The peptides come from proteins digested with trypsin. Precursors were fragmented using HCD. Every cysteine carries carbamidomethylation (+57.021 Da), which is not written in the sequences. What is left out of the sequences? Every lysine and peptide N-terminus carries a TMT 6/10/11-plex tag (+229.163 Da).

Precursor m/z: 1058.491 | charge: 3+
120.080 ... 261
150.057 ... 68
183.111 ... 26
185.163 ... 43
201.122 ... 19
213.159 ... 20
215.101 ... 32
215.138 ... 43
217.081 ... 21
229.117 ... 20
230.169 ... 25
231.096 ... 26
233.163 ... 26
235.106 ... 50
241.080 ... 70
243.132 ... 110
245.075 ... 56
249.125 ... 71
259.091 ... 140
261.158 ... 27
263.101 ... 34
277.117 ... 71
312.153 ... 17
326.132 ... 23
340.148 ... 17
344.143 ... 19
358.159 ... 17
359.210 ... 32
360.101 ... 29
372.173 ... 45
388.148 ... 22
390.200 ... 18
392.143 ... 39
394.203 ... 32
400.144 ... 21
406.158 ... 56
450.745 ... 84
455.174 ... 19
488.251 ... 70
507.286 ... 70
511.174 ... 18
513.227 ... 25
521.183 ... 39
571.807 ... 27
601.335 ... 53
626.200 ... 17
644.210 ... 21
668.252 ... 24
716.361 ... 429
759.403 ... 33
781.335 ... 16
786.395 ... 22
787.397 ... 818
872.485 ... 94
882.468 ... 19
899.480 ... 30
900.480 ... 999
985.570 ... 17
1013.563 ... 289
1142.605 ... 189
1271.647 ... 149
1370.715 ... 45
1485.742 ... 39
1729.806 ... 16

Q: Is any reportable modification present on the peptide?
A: Modifications to report: none.

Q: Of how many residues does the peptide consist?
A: Peptide length = 26 residues.

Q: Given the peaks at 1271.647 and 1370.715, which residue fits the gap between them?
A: The spacing of 99.068 matches valine (V), whose residue mass is 99.068.

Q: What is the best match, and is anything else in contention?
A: EELDAIIEEVDEDGSGTIDFEEFLVM
Conf.: confident

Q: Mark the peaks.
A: 120.080 Imm-F, 150.057 y1, 185.163 internal LV-CO, 201.122 internal LD-CO, 213.159 internal LV, 215.101 internal VD, 215.138 internal TI, 217.081 internal DE-CO, 229.117 internal LD, 230.169 tag ion, 231.096 internal EE-CO, 233.163 internal FL-CO, 235.106 internal DF-CO, 241.080 internal EE-H2O, 243.132 internal EL, 245.075 internal DE, 249.125 y2, 259.091 internal EE, 261.158 internal FL, 263.101 internal DF, 277.117 internal FE, 326.132 internal EVD-H2O, 340.148 internal ELD-H2O, 344.143 internal EVD, 358.159 internal ELD, 359.210 b1, 360.101 internal DED, 372.173 internal IEE, 388.148 internal FEE-H2O, 390.200 internal EFL, 392.143 internal DFE, 406.158 internal FEE, 488.251 b2, 521.183 internal DFEE, 601.335 b3, 716.361 b4, 759.403 a5, 787.397 b5, 872.485 a6, 882.468 b6-H2O, 900.480 b6, 985.570 a7, 1013.563 b7, 1142.605 b8, 1271.647 b9, 1370.715 b10, 1485.742 b11, 1729.806 b13

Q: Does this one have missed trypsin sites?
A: No missed cleavages.

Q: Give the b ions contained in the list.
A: b1, b2, b3, b4, b5, b6, b7, b8, b9, b10, b11 and b13.

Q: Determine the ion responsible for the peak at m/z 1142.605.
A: m/z 1142.605 represents b8, namely the first 8 residues (EELDAIIE), charge 1+.